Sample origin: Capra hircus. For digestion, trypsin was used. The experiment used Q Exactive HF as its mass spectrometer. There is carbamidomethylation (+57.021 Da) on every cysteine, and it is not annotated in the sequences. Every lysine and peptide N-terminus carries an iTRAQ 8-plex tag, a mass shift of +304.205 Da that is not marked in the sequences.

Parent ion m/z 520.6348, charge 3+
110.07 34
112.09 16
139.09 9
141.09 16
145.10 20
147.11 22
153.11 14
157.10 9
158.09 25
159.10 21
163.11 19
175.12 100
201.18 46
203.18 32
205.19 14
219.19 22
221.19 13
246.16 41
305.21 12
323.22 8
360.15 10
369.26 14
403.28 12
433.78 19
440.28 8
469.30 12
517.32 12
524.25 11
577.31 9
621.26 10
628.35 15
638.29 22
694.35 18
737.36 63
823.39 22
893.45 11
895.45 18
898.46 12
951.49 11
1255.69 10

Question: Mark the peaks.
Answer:
112.09  imm. R-NH3
158.09  y1-NH3
175.12  y1
246.16  y2
369.26  b1++
433.78  b2++
469.30  b3++
694.35  y6
823.39  y7

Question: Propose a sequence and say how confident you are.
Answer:
1. KEAFTEAR (secure, 98%)